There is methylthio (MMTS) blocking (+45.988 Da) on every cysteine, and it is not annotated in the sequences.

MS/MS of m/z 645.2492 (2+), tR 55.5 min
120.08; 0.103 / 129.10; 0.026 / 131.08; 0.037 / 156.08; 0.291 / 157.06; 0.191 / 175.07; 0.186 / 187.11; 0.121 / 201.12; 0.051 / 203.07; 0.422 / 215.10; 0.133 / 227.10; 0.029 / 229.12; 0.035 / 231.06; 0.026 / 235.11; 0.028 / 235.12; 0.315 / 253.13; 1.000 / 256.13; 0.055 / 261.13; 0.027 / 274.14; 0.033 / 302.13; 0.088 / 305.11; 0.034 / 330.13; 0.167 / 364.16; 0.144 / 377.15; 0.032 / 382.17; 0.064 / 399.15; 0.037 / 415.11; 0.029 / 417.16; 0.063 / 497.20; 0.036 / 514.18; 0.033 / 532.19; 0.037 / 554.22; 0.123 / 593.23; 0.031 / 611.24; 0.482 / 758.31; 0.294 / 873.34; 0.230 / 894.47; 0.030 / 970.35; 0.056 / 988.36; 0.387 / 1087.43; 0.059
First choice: SDVDDFGGDEPH
Confidence in the match: firm
Other possibilities: none found
Formula: C53H72N14O24
Calculated mass: 1288.4844 Da
Backbone bonds with an ion: 10 of 11
Order not fixed by the main ion series: S1-D2
Ion assignments: 156.08 y1, 253.13 y2, 382.17 y3, 497.20 y4, 554.22 y5, 611.24 y6, 758.31 y7, 873.34 y8, 988.36 y9, 1087.43 y10, 203.07 b2, 302.13 b3, 417.16 b4, 532.19 b5, 235.12 y2-H2O, 364.16 y3-H2O, 593.23 y6-H2O, 970.35 y9-H2O, 399.15 b4-H2O, 514.18 b5-H2O, 175.07 a2, 274.14 a3, 187.11 int(DV-CO), 215.10 int(DV), 227.10 int(EP), 231.06 int(DD), 330.13 int(DVD), 377.15 int(DFGG), 120.08 imm. F

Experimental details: Species of origin: Marchantia polymorpha. Protease: trypsin. Instrument = Orbitrap Exploris 480; fragmentation = HCD.